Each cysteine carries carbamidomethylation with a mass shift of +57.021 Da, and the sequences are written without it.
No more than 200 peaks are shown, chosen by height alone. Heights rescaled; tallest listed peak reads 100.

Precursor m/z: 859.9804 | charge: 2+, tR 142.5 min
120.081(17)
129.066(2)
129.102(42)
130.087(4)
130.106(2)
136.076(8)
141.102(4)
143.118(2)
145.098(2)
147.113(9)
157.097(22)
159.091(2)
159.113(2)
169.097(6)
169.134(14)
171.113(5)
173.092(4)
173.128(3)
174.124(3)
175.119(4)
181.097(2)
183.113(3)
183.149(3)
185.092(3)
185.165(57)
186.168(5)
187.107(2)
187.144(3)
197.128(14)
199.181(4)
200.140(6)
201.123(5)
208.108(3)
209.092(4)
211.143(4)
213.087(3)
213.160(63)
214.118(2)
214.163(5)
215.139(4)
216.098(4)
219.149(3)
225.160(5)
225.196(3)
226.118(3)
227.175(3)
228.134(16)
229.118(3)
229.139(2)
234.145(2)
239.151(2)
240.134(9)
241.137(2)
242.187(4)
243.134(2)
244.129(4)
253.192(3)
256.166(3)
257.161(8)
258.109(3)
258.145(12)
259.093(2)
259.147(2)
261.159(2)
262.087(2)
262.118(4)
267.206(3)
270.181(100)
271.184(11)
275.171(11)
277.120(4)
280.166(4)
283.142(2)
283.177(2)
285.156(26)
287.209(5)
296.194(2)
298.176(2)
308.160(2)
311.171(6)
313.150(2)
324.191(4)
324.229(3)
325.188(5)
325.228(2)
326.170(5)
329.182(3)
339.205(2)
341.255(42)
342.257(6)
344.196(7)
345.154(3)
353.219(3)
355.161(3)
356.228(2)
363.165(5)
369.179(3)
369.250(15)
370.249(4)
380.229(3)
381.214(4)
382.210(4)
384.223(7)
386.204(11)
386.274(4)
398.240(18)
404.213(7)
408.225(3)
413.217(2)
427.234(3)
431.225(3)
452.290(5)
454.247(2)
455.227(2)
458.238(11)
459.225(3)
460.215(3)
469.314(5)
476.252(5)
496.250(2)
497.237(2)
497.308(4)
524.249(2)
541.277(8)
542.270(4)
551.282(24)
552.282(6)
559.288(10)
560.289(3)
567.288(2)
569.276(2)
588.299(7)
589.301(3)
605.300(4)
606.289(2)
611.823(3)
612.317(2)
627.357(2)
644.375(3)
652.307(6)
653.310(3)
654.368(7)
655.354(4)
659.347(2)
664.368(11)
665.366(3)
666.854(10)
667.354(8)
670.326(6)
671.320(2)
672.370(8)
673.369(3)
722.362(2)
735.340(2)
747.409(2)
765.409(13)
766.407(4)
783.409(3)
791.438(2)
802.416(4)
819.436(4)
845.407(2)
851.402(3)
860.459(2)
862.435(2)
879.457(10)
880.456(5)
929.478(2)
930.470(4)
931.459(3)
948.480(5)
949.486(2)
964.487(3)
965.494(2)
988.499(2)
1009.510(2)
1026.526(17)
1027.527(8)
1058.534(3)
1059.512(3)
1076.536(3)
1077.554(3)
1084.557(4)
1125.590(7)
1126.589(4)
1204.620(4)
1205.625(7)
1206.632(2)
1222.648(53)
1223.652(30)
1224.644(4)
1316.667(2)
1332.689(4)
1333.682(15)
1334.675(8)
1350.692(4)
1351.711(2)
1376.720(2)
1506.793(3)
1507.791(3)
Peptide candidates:
1. VLGVQPVFNTLFEQK [99%]
PTMs: none | Precursor mass error: +3.5 ppm | Share of listed intensity explained: 71% | Bond coverage: 13 of 14 | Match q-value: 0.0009 | Source protein: Aspartic protease 4 (asp-4, Q21966) | Precursor neutral mass: 1717.946 Da | Cleavage: one end was not made by the enzyme
Marked peaks: [(120.081, "immonium F"), (129.102, "y1-H2O"), (130.087, "y1-NH3"), (130.106, "y1-H2O 13C"), (143.118, "int LG-CO"), (147.113, "y1"), (157.097, "int GV"), (169.134, "int PV-CO"), (171.113, "int LG"), (185.165, "a2"), (186.168, "a2 13C"), (187.144, "int TL-CO"), (197.128, "int PV"), (200.140, "int VQ-CO"), (213.160, "b2"), (214.163, "b2 13C"), (215.139, "int TL"), (216.098, "int NT"), (226.118, "int QP"), (228.134, "int VQ"), (229.139, "int VQ 13C"), (242.187, "a3"), (257.161, "y2-H2O"), (258.109, "int EQ"), (258.145, "y2-NH3"), (259.147, "y2-NH3 13C"), (261.159, "int LF"), (262.118, "int FN"), (270.181, "b3"), (271.184, "b3 13C"), (275.171, "y2"), (277.120, "int FE"), (285.156, "int GVQ"), (311.171, "int NTL-H2O"), (325.188, "int VQP"), (329.182, "int NTL"), (341.255, "a4"), (342.257, "a4 13C"), (344.196, "int PVF"), (345.154, "int FNT-H2O"), (363.165, "int FNT"), (369.250, "b4"), (382.210, "int GVQP"), (386.204, "y3-H2O"), (398.240, "int LGVQ"), (404.213, "y3"), (431.225, "y7-H2O++"), (458.238, "int PVFN"), (469.314, "a5"), (476.252, "int FNTL"), (497.308, "b5"), (551.282, "y4"), (552.282, "y4 13C"), (559.288, "int PVFNT"), (560.289, "int PVFNT 13C"), (611.823, "y10++"), (664.368, "y5"), (665.366, "y5 13C"), (666.854, "y11-H2O++"), (667.354, "y11-H2O++ 13C"), (672.370, "int PVFNTL"), (673.369, "int PVFNTL 13C"), (747.409, "y6-H2O"), (765.409, "y6"), (766.407, "y6 13C"), (862.435, "y7-NH3"), (879.457, "y7"), (880.456, "y7 13C"), (1026.526, "y8"), (1027.527, "y8 13C"), (1125.590, "y9"), (1126.589, "y9 13C"), (1205.625, "y10-NH3"), (1206.632, "y10-NH3 13C"), (1222.648, "y10"), (1223.652, "y10 13C"), (1224.644, "y10 13C2"), (1332.689, "y11-H2O"), (1333.682, "y11-NH3"), (1334.675, "y11-NH3 13C"), (1506.793, "y13"), (1507.791, "y13 13C")]

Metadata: Species listed for the study: Caenorhabditis elegans and Homo sapiens. Digest: trypsin. Instrument = Q Exactive HF; fragmentation = HCD.